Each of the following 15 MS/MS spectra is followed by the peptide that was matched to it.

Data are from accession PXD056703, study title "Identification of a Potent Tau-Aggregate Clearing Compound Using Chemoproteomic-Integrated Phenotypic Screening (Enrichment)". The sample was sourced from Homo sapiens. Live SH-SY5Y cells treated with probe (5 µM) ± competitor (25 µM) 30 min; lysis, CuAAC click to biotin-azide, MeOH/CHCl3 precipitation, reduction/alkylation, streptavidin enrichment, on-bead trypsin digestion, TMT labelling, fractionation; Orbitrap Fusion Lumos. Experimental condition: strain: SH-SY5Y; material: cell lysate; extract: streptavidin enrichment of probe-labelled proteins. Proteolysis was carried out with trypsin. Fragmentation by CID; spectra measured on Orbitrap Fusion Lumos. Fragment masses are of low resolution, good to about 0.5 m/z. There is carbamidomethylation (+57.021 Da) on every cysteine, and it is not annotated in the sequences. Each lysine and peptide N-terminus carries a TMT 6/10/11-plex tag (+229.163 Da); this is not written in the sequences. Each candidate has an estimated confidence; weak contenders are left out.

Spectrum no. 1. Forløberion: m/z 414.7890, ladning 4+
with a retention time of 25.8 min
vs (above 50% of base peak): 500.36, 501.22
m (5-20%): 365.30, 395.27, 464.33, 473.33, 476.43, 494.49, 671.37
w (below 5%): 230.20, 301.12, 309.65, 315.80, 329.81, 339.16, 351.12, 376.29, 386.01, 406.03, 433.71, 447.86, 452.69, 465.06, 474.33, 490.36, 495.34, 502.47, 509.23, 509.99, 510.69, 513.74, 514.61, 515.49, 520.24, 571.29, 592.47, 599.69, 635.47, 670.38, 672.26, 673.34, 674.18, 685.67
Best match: AKAPKPK
Probability: 90%
Bonds covered: 4 of 6
Labelled peaks: {"b1+": 301.12, "y1+": 376.29, "y4++": 464.33, "y2+": 473.33, "y2+ isotope": 474.33, "b5++": 592.47}

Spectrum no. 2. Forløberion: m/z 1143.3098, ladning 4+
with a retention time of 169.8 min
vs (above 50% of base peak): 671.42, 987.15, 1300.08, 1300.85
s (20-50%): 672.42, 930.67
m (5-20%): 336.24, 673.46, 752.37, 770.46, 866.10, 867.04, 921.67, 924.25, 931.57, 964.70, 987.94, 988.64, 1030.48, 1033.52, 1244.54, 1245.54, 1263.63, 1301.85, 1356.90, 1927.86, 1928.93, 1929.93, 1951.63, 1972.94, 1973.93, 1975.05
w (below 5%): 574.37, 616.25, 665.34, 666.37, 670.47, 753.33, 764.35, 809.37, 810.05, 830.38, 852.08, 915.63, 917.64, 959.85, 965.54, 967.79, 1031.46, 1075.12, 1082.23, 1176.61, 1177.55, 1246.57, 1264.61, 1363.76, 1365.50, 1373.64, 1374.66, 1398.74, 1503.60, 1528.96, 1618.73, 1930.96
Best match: GQEEGGGWDVEEDLELPPELDISPGAAGGAEDGFFVPPTK
Probability: 90%
Bonds covered: 10 of 39
Labelled peaks: {"y4++": 336.24, "y3+": 574.37, "y4+": 671.42, "y4+ isotope": 672.42, "y5+": 770.46, "b14++": 866.10, "y6+": 917.64, "b15++": 930.67, "b16++": 987.15, "b8+": 1030.48, "b10+": 1244.54, "b10+ isotope": 1245.54, "y24++": 1300.08, "b11+": 1373.64, "b11+ isotope": 1374.66, "b16+": 1972.94, "b16+ isotope": 1973.93}

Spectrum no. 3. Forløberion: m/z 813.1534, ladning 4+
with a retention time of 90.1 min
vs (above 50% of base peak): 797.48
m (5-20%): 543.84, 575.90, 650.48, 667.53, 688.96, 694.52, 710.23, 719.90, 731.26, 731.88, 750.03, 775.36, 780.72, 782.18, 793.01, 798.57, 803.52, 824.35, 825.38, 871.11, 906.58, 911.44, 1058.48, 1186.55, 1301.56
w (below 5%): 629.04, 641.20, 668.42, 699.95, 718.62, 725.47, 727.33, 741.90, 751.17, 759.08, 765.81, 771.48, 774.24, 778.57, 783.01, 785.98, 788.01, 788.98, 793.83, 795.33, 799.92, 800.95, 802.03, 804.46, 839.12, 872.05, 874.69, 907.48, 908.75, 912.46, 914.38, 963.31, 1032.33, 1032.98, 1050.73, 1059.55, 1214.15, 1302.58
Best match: EKAM[Oxidation]TDTFTLQAHDQFSPFSSSSGR
Probability: 99%
Bonds covered: 9 of 24
Labelled peaks: {"b6++": 575.90, "b14+++": 688.96, "y7-NH3+": 710.23, "y13++": 719.90, "y7+": 727.33, "b16+++": 780.72, "y8+": 824.35, "y8+ isotope": 825.38, "b11++": 871.11, "b12++ or a4+": 906.58, "y9+": 911.44, "y9+ isotope": 912.46, "y10+": 1058.48, "y10+ isotope": 1059.55, "y11+": 1186.55, "y12+": 1301.56, "y12+ isotope": 1302.58}

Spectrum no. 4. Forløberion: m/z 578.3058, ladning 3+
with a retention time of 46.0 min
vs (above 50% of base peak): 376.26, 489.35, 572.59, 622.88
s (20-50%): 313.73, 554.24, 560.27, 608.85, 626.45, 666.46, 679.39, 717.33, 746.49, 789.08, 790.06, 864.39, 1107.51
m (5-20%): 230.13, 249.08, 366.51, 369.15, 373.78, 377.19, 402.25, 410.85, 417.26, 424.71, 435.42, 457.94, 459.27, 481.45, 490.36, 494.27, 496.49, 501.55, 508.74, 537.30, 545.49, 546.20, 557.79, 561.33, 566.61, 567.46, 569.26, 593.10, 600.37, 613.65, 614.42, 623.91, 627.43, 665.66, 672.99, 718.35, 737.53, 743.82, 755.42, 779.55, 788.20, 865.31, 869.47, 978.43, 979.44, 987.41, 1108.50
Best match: GDGNSGFNEHLK
Probability: 99%
Bonds covered: 9 of 11
Labelled peaks: {"b3++": 230.13, "y3++": 313.73, "y1+": 376.26, "y1+ isotope": 377.19, "b2+": 402.25, "y5++": 435.42, "b3+": 459.27, "y2+": 489.35, "y2+ isotope": 490.36, "y6++": 508.74, "y7++": 537.30, "b9++": 554.24, "prec-H2O+++": 572.59, "b10++": 622.88, "y3+": 626.45, "y3+ isotope": 627.43, "y10++": 666.46, "b11++": 679.39, "b6+": 717.33, "b6+ isotope": 718.35, "y4-H2O+": 737.53, "y4+": 755.42, "b7+": 864.39, "b7+ isotope": 865.31, "y5+": 869.47, "b8+": 978.43, "b8+ isotope": 979.44, "b9+": 1107.51, "b9+ isotope": 1108.50}

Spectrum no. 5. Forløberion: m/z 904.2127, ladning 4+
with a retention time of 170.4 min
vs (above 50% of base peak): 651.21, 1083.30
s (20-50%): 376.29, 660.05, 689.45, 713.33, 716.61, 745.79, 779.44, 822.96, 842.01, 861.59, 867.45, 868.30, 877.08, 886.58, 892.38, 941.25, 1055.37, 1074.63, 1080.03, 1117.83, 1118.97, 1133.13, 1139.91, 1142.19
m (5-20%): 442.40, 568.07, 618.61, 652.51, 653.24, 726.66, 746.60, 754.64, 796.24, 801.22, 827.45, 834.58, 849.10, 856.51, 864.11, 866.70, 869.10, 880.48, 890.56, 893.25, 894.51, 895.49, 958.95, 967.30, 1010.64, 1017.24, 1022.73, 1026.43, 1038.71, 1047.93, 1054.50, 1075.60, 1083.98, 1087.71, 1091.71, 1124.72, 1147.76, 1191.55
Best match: LVPLQIQLTTLGNLTPSSTVFFCCDM[Oxidation]QER
Probability: 90%
Bonds covered: 7 of 28
Labelled peaks: {"b2+": 442.40, "b4+": 652.51, "y13++": 842.01, "b14++": 867.45, "y14++": 890.56, "y15++": 941.25, "y17++": 1054.50, "y18++": 1083.30}

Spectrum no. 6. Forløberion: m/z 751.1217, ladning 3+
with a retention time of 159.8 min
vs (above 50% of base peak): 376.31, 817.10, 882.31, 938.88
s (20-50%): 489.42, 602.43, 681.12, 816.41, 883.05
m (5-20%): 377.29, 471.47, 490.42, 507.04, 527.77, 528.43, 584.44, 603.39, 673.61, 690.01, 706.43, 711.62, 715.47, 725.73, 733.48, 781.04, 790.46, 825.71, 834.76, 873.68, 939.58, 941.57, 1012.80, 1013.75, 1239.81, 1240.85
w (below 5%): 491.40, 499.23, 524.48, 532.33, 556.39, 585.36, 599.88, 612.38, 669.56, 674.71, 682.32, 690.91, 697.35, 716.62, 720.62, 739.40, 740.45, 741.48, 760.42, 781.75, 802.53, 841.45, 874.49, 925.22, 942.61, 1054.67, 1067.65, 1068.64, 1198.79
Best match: AGLLPCPEPTIISAILK
Probability: 99%
Bonds covered: 8 of 16
Labelled peaks: {"y1+": 376.31, "y1+ isotope": 377.29, "y2+": 489.42, "y2+ isotope": 490.42, "a4+": 556.39, "y3+": 602.43, "y3+ isotope": 603.39, "y4+": 673.61, "y4+ isotope": 674.71, "b11-H2O++": 681.12, "b11++": 690.01, "b14-H2O++": 816.41, "b14++ or y13-H2O++": 825.71, "y13++": 834.76, "b6+": 841.45, "y6+": 873.68, "y6+ isotope": 874.49, "b15++": 882.31, "b16++": 938.88, "b8+": 1067.65}

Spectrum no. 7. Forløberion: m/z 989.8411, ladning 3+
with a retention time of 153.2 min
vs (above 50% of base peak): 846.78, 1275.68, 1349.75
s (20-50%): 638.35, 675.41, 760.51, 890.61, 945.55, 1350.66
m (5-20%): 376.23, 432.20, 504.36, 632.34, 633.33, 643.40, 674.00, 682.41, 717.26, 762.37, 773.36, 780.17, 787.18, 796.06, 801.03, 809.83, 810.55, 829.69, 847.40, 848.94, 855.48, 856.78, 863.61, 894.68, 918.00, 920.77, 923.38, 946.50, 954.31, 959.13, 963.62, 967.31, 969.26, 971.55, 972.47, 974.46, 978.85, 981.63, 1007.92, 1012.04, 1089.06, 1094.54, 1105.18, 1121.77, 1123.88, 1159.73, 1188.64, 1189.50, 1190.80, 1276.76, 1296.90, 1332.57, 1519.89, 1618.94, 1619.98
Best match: GVFEAIVDQSPFVPEETMEEQK
Probability: 99%
Bonds covered: 10 of 21
Labelled peaks: {"y1+": 376.23, "y2+": 504.36, "y3+": 633.33, "b10++": 638.35, "y9++": 675.41, "b12++": 760.51, "y4+": 762.37, "b13-H2O++": 801.03, "b13++": 809.83, "y12++": 846.78, "y13++": 890.61, "b15++": 923.38, "b7+": 945.55, "b7+ isotope": 946.50, "y15++": 1012.04, "b18-H2O++": 1094.54, "b9+": 1188.64, "b9+ isotope": 1189.50, "b10+": 1275.68, "b10+ isotope": 1276.76, "b21++": 1296.90, "y9+": 1349.75, "y9+ isotope": 1350.66, "b12+": 1519.89, "b13+": 1618.94, "b13+ isotope": 1619.98}

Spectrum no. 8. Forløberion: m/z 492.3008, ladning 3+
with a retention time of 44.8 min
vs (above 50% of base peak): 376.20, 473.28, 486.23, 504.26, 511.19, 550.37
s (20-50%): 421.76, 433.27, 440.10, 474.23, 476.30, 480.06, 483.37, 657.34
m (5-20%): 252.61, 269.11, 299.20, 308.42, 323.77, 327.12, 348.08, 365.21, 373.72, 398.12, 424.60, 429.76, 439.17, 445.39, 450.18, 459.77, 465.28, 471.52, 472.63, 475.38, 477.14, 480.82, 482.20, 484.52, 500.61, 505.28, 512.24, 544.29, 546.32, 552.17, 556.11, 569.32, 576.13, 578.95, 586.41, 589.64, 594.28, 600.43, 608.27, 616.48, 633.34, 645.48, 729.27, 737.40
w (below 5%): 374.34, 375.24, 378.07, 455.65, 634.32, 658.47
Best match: EVLASLEQK
Probability: 95%
Bonds covered: 4 of 8
Labelled peaks: {"y4++": 373.72, "y1+": 376.20, "b6++": 421.76, "y2+": 504.26, "y2+ isotope": 505.28, "b8++": 550.37, "y3+": 633.34, "y3+ isotope": 634.32, "b5+": 729.27}

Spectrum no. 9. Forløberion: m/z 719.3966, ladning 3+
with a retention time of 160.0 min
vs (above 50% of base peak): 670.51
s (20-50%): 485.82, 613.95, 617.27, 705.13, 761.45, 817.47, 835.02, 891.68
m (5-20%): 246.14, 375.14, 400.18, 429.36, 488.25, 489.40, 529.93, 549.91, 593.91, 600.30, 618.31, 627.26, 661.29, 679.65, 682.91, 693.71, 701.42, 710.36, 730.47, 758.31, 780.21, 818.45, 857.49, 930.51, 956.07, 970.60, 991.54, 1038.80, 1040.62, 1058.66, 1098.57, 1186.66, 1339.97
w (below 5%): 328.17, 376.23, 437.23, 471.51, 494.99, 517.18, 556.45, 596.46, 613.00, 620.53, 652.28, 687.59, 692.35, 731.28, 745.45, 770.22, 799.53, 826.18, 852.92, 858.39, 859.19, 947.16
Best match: QLEQELQQLSLELEAR
Probability: 99%
Bonds covered: 11 of 15
Labelled peaks: {"y2+": 246.14, "y3+": 375.14, "y3+ isotope": 376.23, "b6++": 485.82, "y4+": 488.25, "y4+ isotope": 489.40, "y9++": 529.93, "b7++": 549.91, "y10++": 593.91, "b8++": 613.95, "y5+": 617.27, "y5+ isotope": 618.31, "b9++": 670.51, "b10-H2O++": 705.13, "b4-H2O+": 710.36, "y6+": 730.47, "y6+ isotope": 731.28, "b11-H2O++": 761.45, "y7+": 817.47, "y7+ isotope": 818.45, "b12++": 835.02, "b5+": 857.49, "b5+ isotope": 858.39, "b13++": 891.68, "y8+": 930.51, "b14-H2O++": 947.16, "b14++": 956.07, "b6+": 970.60, "b15++": 991.54, "y9+": 1058.66, "b7+": 1098.57, "y10+": 1186.66}

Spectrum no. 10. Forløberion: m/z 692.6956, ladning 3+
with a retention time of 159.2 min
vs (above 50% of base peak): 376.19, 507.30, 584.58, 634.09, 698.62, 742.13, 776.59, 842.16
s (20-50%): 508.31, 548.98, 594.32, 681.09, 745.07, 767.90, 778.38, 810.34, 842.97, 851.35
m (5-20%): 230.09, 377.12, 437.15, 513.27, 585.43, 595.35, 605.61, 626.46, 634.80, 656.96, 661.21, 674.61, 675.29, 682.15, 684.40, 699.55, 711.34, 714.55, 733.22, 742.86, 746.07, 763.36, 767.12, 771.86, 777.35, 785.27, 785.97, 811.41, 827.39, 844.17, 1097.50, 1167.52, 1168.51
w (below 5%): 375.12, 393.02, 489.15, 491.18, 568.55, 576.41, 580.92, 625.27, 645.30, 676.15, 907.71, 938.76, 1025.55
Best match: DFQEYLAAVESSMK
Probability: 99%
Bonds covered: 8 of 13
Labelled peaks: {"y1+": 376.19, "y1+ isotope": 377.12, "y2-H2O+": 489.15, "y7++": 491.18, "y2+": 507.30, "y2+ isotope": 508.31, "b7++": 548.98, "b8++": 584.58, "y3+": 594.32, "y3+ isotope": 595.35, "b9++": 634.09, "b10++": 698.62, "b11++": 742.13, "b12-H2O++": 776.59, "b12++": 785.27, "y5+": 810.34, "y5+ isotope": 811.41, "b13-H2O++": 842.16, "b13++": 851.35, "b6+": 1025.55, "b8+": 1167.52}

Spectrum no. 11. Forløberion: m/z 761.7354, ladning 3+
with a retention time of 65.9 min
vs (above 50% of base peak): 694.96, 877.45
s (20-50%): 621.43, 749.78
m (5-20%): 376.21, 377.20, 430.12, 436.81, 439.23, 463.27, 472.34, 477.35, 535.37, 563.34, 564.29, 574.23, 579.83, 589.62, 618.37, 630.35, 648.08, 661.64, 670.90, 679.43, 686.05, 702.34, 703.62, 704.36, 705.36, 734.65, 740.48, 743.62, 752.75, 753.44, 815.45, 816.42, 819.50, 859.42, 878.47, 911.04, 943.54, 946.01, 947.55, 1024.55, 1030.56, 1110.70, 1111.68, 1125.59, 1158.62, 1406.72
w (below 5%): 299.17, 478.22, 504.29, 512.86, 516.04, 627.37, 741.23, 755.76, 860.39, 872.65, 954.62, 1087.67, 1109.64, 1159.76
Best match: GTGSGLIGASGATM[Oxidation]PTDTSK
Probability: 99%
Bonds covered: 12 of 19
Labelled peaks: {"y1+": 376.21, "y1+ isotope": 377.20, "y6++": 439.23, "y2+": 463.27, "b9++": 472.34, "a4+": 504.29, "y7++": 512.86, "b11-H2O++": 535.37, "y8++": 563.34, "b12++": 579.83, "y10-H2O++": 618.37, "b13-H2O++": 621.43, "y10++": 627.37, "b13++": 630.35, "y11++": 670.90, "y4+": 679.43, "b14-H2O++": 694.96, "b6+": 702.34, "b14++": 704.36, "y13++": 734.65, "b15++": 752.75, "prec-H2O+++": 755.76, "b7+": 815.45, "b7+ isotope": 816.42, "y6-H2O+": 859.42, "y6+": 877.45, "y6+ isotope": 878.47, "b18++ or y17-H2O++": 911.04, "b9+": 943.54, "b19++": 954.62, "y7+": 1024.55, "b10+": 1030.56, "b11+": 1087.67, "y8+": 1125.59, "b12+": 1158.62, "b12+ isotope": 1159.76, "b14+": 1406.72}

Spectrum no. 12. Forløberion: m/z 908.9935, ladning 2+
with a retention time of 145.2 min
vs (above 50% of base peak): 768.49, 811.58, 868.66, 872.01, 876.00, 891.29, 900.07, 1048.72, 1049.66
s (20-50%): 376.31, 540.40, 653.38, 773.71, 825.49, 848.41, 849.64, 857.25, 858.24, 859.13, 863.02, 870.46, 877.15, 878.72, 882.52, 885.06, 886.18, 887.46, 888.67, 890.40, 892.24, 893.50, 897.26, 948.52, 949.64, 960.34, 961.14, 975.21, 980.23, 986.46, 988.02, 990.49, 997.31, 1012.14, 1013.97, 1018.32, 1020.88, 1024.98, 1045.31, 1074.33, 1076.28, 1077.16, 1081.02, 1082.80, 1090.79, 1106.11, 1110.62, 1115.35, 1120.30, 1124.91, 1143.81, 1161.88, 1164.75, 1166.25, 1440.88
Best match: FYLDTVSALNFAAR
Probability: 90%
Bonds covered: 5 of 13
Labelled peaks: {"b2+": 540.40, "b3+": 653.38, "b4+": 768.49, "prec-H2O++": 900.07, "y9+": 948.52, "y10+": 1049.66, "y11+": 1164.75, "y13+": 1440.88}

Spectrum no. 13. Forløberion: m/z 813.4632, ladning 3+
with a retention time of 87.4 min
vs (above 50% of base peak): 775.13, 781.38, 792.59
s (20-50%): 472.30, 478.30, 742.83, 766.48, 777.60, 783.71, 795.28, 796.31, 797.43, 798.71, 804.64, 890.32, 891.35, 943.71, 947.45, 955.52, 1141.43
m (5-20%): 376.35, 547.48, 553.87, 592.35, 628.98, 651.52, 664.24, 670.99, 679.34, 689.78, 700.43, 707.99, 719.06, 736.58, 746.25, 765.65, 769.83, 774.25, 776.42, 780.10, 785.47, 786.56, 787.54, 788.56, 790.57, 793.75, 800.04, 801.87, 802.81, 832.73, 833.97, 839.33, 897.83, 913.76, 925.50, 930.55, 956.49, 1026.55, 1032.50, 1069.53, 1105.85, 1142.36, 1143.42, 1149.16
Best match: ETSIDDGLGSQYPLKK
Probability: 99%
Bonds covered: 6 of 15
Labelled peaks: {"y1+": 376.35, "y8++": 689.78, "y10++": 775.13, "y11++": 832.73, "b6+ or y12++": 890.32, "y4+": 943.71, "b7+": 947.45}

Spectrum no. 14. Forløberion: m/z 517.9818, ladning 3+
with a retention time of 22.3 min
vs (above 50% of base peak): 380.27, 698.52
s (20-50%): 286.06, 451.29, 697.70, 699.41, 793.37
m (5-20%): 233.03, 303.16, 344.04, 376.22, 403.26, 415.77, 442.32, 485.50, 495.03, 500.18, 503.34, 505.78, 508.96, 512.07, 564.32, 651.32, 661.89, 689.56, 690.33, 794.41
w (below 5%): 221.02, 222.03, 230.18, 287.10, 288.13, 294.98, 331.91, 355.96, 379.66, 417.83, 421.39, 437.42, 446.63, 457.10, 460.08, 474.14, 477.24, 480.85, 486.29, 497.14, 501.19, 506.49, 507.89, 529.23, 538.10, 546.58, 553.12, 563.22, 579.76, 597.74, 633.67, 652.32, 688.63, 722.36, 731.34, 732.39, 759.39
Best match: GKDAASSTK
Probability: 99%
Bonds covered: 6 of 8
Labelled peaks: {"y1+": 376.22, "b3++": 380.27, "b4++": 415.77, "b5++": 451.29, "y2+": 477.24, "b6++": 495.03, "prec-H2O+++": 512.07, "y3+": 564.32, "y4+": 651.32, "y4+ isotope": 652.32, "y5+": 722.36, "b3+": 759.39, "y6+": 793.37, "y6+ isotope": 794.41}

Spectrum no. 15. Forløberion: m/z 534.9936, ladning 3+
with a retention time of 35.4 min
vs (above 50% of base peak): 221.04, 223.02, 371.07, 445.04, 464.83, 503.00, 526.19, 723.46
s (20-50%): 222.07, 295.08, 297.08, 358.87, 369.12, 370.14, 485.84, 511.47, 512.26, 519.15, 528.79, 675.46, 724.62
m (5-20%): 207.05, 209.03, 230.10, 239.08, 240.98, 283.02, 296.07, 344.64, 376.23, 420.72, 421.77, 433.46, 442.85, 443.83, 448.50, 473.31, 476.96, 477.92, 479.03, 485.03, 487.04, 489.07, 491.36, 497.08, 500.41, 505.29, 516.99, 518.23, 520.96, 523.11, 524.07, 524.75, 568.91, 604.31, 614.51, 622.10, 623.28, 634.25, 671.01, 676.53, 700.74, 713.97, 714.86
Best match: KEPDAVEK
Probability: 90%
Bonds covered: 5 of 7
Labelled peaks: {"b2++": 358.87, "y1+": 376.23, "b4++": 464.83, "y2+": 505.29, "y3+": 604.31, "b7++": 614.51, "y4+": 675.46, "y4+ isotope": 676.53}